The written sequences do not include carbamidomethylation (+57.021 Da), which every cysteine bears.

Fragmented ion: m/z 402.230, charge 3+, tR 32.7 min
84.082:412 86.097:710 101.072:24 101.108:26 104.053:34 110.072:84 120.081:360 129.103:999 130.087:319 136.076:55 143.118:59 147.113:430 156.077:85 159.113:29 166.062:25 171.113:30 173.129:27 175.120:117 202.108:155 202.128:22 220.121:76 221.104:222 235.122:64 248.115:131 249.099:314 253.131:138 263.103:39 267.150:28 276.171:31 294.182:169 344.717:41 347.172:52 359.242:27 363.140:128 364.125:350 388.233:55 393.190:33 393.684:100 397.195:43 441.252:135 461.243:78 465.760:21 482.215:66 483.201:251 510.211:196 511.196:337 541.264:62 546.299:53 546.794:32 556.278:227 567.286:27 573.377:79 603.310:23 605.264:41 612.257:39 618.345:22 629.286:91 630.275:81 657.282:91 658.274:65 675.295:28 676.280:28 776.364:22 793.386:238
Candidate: LGIKPESVQPH
Conf.: probable
Alternatives: none
Chemical formula: C54H89N15O16
Protein: Cysteine and glycine-rich protein 2 (CSRP2, Q16527)
Protein positions: 88-98
Measured neutral mass: 1203.668 Da
Order taken from the database: P5-E6, S7-Q9
Fragment ions: imm(K-17) = 84.082, imm(L/I) = 86.097, imm(Q) = 101.072, imm(K) = 101.108, imm(H) = 110.072, a2 = 143.118, y1 = 156.077, b2 = 171.113, y2 = 253.131, y7(2+) = 397.195, y8(2+) = 461.243, y10(2+) = 546.299, y5 = 567.286, y7-17 = 776.364, y7 = 793.386

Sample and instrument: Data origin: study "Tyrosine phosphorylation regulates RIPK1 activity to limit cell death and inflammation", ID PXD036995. Taxon: Homo sapiens. The sample: strain: HEK293T; material: cells; genotype: overexpression of Flag-tagged human RIPK1; treatment: anti-Flag pull-down of Flag-RIPK1; extract: anti-Flag immunoprecipitate, in-gel tryptic digest. For digestion, trypsin was used. MS instrument: Orbitrap Fusion | fragmentation: HCD.